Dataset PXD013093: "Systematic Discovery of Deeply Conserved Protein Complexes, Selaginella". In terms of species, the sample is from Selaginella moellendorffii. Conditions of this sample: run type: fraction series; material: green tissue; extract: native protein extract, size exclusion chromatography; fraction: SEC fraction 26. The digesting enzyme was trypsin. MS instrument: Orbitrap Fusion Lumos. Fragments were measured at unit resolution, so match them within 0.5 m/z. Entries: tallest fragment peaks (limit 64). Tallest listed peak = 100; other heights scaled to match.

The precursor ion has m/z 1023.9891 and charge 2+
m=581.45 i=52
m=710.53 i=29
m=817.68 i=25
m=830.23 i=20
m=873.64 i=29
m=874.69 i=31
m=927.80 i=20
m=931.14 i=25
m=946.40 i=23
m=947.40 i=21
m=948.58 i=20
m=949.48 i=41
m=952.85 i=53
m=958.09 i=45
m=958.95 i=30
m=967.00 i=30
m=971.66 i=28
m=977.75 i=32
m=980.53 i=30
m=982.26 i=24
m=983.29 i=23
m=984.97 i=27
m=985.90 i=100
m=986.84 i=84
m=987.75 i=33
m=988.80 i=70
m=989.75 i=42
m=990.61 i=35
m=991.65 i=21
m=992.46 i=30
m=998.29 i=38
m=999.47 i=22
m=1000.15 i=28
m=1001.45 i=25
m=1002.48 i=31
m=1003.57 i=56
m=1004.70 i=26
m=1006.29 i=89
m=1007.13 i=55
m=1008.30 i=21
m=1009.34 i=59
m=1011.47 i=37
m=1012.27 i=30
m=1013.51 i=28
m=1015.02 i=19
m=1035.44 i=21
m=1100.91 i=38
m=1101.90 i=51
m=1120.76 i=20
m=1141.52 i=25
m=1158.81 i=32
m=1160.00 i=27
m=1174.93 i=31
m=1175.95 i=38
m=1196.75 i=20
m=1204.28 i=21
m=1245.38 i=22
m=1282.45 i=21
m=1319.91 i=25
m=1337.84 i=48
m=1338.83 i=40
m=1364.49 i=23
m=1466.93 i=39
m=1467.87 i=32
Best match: VSIALEEM[Oxidation]GLDYEPHTIN 99%
Modified residues: oxidation on M8
Chemical formula: C89H139N21O32S
Theoretical neutral mass: 2045.9616 Da
Precursor mass error: +1.0 ppm
Backbone bonds with an ion: 8 of 17
Peptide ends: one end was not made by the enzyme
Residues whose order the peaks leave open: V1-S2, A4-M8, P14-N18
Identified fragments: y5 581.45, y6 710.53, y7 873.64, y8 988.80, y9 1101.90, y10 1158.81, y15(2+) 874.69, y16(2+) 931.14, b11 1174.93, b12 1337.84, b13 1466.93, y8-NH3 971.66, b12-H2O 1319.91, prec-H2O(2+) 1015.02, y8+i 989.75, y10+i 1160.00, b12+i 1338.83, b13+i 1467.87